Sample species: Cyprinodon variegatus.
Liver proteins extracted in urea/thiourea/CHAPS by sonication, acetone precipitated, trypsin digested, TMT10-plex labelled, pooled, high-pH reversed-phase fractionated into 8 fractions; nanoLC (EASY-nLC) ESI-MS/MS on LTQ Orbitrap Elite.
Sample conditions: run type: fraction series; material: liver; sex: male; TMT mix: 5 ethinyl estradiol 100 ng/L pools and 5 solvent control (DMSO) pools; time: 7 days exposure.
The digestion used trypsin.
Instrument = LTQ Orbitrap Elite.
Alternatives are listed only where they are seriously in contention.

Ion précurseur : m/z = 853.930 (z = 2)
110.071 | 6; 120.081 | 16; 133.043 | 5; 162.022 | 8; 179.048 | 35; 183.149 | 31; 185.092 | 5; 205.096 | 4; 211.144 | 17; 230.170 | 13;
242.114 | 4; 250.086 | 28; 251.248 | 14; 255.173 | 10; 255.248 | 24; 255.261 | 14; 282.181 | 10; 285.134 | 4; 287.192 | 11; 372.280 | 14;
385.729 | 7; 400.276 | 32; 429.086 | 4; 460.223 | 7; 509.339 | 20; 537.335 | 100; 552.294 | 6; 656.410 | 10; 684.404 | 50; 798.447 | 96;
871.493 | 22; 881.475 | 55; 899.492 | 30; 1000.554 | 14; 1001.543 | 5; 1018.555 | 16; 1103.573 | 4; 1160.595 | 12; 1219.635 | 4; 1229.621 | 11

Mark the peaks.
179.048 (y1); 250.086 (y2); 460.223 (y4); 287.192 (b1); 400.276 (b2); 537.335 (b3); 684.404 (b4); 798.447 (b5); 899.492 (b6); 552.294 (b8^2+); 1160.595 (b9); 881.475 (b6-18); 1229.621 (b10-18); 372.280 (a2); 509.339 (a3); 656.410 (a4); 871.493 (a6); 183.149 (int. PL-28); 185.092 (int. SP); 205.096 (int. FG); 211.144 (int. PL); 242.114 (int. GSP); 282.181 (int. PLA); 285.134 (int. HF); 110.071 (Imm-H); 120.081 (Imm-F); 133.043 (Imm-C(cam)); 230.170 (cleaved tag)

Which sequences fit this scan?
1. [+229.1629]-GLHFNTFGGSPLAC[+57.0215] (99%)

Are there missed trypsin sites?
No missed sites.

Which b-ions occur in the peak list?
b1, b2, b3, b4, b5, b6, b8 and b9.

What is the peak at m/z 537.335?
The peak at m/z 537.335 is assigned to b3, which represents the first 3 residues (GLH), charge 1+.

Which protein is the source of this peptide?
Alanine--glyoxylate aminotransferase 2, mitochondrial (A0A3Q2D6X2), residues 380 to 393; it is shared, with other genes numbering 1.